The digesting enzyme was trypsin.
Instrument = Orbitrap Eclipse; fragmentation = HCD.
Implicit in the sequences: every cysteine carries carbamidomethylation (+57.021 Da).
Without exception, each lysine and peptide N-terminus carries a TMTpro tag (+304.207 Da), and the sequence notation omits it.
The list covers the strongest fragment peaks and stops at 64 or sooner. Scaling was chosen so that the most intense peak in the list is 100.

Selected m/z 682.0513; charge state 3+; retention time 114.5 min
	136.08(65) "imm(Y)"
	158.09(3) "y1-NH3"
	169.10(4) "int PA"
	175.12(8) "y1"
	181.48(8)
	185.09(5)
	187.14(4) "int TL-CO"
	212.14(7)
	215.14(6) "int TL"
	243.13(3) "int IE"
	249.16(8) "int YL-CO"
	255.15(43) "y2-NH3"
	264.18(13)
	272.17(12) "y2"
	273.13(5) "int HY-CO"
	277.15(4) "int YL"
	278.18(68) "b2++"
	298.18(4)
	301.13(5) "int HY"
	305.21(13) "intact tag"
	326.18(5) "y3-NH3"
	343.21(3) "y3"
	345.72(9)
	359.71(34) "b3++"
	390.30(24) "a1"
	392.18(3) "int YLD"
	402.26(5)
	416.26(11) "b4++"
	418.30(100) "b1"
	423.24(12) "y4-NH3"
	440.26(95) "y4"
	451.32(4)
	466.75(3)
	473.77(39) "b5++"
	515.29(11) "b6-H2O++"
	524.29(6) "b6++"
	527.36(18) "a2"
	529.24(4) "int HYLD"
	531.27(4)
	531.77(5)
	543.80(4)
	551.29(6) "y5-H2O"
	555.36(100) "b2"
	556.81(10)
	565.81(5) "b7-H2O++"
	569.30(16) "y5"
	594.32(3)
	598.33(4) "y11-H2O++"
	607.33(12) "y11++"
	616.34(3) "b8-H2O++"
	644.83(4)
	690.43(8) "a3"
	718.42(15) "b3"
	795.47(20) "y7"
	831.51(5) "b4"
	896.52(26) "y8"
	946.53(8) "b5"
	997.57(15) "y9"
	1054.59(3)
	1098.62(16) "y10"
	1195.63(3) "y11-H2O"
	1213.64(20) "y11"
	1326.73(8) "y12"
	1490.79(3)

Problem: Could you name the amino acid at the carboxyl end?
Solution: Arginine, i.e. R.

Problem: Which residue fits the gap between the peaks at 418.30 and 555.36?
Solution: The two peaks differ by 137.06; this matches histidine (H), residue mass 137.06.

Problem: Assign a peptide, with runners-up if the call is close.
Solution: IHYLDTTTLIEPAPR
Conf.: 0.99

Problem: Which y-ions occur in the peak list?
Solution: y1, y2, y3, y4, y5, y7, y8, y9, y10, y11 and y12.

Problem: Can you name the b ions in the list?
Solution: b1, b2, b3, b4, b5 and b6.

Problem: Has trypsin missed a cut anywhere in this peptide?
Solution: There are none.

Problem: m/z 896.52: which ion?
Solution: At m/z 896.52: y8, corresponding to the last 8 residues (TLIEPAPR), charge 1+.